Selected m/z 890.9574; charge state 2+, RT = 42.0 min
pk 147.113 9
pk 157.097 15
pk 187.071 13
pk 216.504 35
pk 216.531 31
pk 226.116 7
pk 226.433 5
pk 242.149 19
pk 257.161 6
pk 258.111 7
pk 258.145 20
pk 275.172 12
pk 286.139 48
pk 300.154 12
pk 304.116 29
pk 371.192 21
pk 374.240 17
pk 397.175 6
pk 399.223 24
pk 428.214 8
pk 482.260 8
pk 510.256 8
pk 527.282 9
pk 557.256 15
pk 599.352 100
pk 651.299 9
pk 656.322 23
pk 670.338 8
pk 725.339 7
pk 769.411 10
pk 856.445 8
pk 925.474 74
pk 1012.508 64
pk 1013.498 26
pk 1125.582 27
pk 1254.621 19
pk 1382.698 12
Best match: VGELQELSPNDPQVQK [near certain]
PTMs: none
Formula: C76H125N21O28
Intensity explained: 76%
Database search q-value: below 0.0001
Source protein: Cystatin E/M (CST6, Q5DPW9)
Species: Bos taurus
Measured neutral mass: 1779.900 Da
Peak annotations: 147.113 is y1+, 275.172 is y2+, 374.240 is y3+, 599.352 is y5+, 925.474 is y8+, 1012.508 is y9+, 1125.582 is y10+, 1254.621 is y11+, 1382.698 is y12+, 157.097 is b2+, 286.139 is b3+, 399.223 is b4+, 527.282 is b5+, 656.322 is b6+, 769.411 is b7+, 856.445 is b8+, 257.161 is y2-H2O+, 510.256 is b5-NH3+, 258.145 is a3+, 187.071 is int(GE), 242.149 is int(LQ), 258.111 is int(QE), 300.154 is int(GEL), 371.192 is int(ELQ), 428.214 is int(GELQ)

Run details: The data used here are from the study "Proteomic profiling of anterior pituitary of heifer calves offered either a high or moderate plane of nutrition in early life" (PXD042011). The biological material was derived from Bos taurus. Sample details: material: anterior pituitary; time: 21 weeks of age. Protein cleavage by trypsin. Peptides were fragmented with HCD and the spectra were recorded on Q Exactive HF.